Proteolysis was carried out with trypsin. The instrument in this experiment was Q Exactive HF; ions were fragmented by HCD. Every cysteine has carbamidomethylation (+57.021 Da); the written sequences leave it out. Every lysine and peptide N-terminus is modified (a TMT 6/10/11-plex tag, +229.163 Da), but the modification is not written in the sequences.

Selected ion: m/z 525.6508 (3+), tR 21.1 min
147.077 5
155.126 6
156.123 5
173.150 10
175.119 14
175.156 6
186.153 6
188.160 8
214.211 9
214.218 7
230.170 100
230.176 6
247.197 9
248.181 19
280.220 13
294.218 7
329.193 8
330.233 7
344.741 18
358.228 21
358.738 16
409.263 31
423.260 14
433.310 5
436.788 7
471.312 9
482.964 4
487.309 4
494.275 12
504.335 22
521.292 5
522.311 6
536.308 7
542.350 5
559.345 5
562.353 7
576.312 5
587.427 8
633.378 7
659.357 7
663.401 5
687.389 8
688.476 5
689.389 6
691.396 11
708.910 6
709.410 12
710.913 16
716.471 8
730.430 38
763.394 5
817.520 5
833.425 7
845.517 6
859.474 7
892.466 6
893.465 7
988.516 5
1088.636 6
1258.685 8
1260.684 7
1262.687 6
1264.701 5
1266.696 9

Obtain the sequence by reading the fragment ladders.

Neutral precursor mass: 1573.931 Da, from m/z 525.6508 at charge 3+.

Series: y; read from: C-terminus; start: water plus a proton (19.018):
y1 147.077: +128.059 = Q
y2 504.335: +357.258 = K(+229.16)
y3 633.378: +129.043 = E
y4 730.430: +97.052 = P
y5 859.474: +129.044 = E
y6 988.516: +129.042 = E
Last y ion to whole peptide (MH+): 586.42 = K(+229.16) with the terminal +229.16

b series (read from the N-terminus; start 1.007, a proton):
b1 587.427: +586.420 = K(+229.16) with the terminal +229.16
b2 716.471: +129.044 = E
b3 845.517: +129.046 = E

With a calculated mass of 1573.928 Da, KEEPEKQ is the matched peptide.

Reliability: 99%
Fragment assignments:
147.077: y1
504.335: y2
633.378: y3
730.430: y4
859.474: y5
988.516: y6
587.427: b1
294.218: b1²⁺
716.471: b2
358.738: b2²⁺
845.517: b3
423.260: b3²⁺
536.308: b5²⁺
487.309: y2-NH3
688.476: a2
817.520: a3
230.170: whole tag